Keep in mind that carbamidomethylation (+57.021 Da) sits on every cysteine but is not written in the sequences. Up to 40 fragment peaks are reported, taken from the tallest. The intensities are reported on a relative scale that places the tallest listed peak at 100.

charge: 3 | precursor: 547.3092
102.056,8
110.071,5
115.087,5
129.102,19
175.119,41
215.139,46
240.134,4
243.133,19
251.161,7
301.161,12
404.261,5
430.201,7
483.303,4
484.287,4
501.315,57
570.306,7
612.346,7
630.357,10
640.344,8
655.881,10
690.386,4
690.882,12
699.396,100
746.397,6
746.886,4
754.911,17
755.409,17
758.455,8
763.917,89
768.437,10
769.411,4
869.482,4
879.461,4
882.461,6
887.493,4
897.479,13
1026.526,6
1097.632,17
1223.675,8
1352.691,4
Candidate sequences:
1) IESGRPIEKEPTKR, probability 99%
Calculated mass: 1638.9053 Da
Explained intensity: 85%
Backbone bonds with an ion: 11 of 13
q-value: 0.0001
Source protein: Cell division control protein 3 (NCU08297, V5IMG4)
Position in protein: 439-452
Protein's organism: Neurospora crassa
Precursor neutral mass: 1638.906 Da
Order taken from the database: G4-R5, T12-K13
Ions assigned: 102.056 -> imm. E, 175.119 -> y(1), 215.139 -> a(2), 243.133 -> b(2), 251.161 -> y(4)++, 301.161 -> int(SGR), 404.261 -> y(3), 430.201 -> int(ESGR), 483.303 -> y(4)-H2O, 484.287 -> y(4)-NH3, 501.315 -> y(4), 570.306 -> b(10)++, 612.346 -> y(5)-H2O, 630.357 -> y(5), 640.344 -> b(6), 655.881 -> y(11)++, 690.386 -> y(12)-H2O++, 690.882 -> y(12)-NH3++, 699.396 -> y(12)++, 754.911 -> y(13)-H2O++, 755.409 -> y(13)-NH3++, 758.455 -> y(6), 763.917 -> y(13)++, 869.482 -> y(7)-H2O, 882.461 -> b(8), 887.493 -> y(7), 1097.632 -> y(9)

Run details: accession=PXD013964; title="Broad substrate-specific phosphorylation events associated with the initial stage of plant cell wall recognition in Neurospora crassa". The sample originates from Neurospora crassa. Sample conditions: strain: FGSC 2489; genotype: wild type; medium: Vogel's salts, pre-grown on 2% sucrose; treatment: glucomannodextrins; dose: 2 mM; time: 2 minute. Protein cleavage by trypsin. Data were collected on Q Exactive.